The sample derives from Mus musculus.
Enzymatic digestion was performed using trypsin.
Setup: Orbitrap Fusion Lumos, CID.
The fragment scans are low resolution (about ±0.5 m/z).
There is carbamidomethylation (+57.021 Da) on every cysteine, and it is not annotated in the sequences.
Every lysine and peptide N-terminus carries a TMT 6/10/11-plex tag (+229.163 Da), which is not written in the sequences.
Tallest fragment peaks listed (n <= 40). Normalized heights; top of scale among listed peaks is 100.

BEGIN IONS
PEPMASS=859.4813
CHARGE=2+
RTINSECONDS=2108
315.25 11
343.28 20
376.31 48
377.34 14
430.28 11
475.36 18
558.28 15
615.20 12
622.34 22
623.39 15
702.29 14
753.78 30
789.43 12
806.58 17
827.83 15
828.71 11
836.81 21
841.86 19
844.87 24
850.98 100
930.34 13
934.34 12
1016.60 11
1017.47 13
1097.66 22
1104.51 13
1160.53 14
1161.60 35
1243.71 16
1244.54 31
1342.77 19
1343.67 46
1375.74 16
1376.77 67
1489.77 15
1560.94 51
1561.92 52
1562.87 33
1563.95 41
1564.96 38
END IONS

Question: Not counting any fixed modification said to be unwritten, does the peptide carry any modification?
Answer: Modifications to report: none.

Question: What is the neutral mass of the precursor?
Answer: 1716.948 Da = 2 × (m/z − 1.00728).

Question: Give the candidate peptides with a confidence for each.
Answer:
1) ISQGSSGSYFVK | confident, 99%

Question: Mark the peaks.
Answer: 376.31 -> y1; 622.34 -> y3; 343.28 -> b1; 1342.77 -> b11; 475.36 -> y2; 1375.74 -> y11; 1243.71 -> b10; 558.28 -> b3; 1160.53 -> y9; 377.34 -> y1 iso1; 702.29 -> b5; 789.43 -> b6; 1016.60 -> y7; 430.28 -> b2; 315.25 -> a1

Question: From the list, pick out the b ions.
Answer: b1, b2, b3, b5, b6, b10 and b11.

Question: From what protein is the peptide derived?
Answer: Phosphatidylinositol 4-kinase type 2-beta (Pi4k2b, Q8CBQ5), residues 114 to 125.

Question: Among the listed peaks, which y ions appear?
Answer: y1, y2, y3, y7, y9 and y11.

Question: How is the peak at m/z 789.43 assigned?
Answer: The peak at m/z 789.43 is assigned to b6, which represents the first 6 residues (ISQGSS), charge 1+.